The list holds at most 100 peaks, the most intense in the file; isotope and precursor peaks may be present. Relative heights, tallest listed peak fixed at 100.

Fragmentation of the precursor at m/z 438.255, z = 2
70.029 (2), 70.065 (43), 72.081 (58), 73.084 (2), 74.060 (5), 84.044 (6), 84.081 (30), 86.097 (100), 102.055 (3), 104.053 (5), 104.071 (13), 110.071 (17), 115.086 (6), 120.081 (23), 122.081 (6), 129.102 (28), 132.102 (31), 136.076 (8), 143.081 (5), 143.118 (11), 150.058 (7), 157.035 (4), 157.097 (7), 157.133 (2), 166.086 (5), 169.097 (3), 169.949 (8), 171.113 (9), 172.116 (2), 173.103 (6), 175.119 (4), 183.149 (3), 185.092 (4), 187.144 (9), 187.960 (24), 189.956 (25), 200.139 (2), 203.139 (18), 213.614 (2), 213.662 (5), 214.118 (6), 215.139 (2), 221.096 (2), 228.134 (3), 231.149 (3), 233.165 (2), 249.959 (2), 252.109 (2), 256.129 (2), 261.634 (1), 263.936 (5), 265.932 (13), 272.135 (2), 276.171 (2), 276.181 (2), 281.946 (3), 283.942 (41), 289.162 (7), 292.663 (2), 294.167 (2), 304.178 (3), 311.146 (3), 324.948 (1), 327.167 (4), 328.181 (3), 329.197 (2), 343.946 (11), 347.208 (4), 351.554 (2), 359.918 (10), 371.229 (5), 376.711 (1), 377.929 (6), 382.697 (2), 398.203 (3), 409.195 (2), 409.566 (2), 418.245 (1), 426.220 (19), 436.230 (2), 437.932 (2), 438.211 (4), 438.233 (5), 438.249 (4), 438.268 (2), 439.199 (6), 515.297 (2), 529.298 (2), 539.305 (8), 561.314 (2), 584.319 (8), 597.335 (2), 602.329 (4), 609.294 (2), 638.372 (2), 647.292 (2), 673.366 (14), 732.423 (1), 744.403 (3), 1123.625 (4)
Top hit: KAFPASAAL
Assignment confidence: 99%
Runners-up: -
PTMs: none | Elemental formula: C41H66N10O11 | Share of listed intensity explained: 37% | Bonds covered: 6 of 8 | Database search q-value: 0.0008 | Residues the ladder does not order: K1-A2, P4-A5
Fragment assignments: 132.102 [y1] | 203.139 [y2] | 529.298 [y6] | 200.139 [b2] | 347.208 [b3] | 515.297 [b5] | 602.329 [b6] | 673.366 [b7] | 744.403 [b8] | 329.197 [b3-H2O] | 214.118 [b4-NH3^2] | 584.319 [b6-H2O] | 292.663 [b6-H2O^2] | 328.181 [b7-H2O^2] | 256.129 [int PAS] | 327.167 [int PASA] | 398.203 [int PASAA] | 70.065 [Imm-P] | 84.081 [Imm-K-NH3] | 86.097 [Imm-L/I] | 120.081 [Imm-F]

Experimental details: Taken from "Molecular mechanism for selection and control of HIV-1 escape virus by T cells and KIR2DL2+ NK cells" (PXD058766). Species listed for the study: Homo sapiens and Human immunodeficiency virus 1. Conditions of this sample: strain: CD4.221-C*12:02; material: B lymphoblastoid cells; treatment: HIV-1 NL4-3 PolV472A infection; genotype: virus Pol V472A mutant; time: 3 days post infection; extract: HLA class I peptides (W6/32 immunoprecipitation); fraction: odd fraction pool. Undigested sample; no protease applied. Acquisition was done on Q Exactive HF.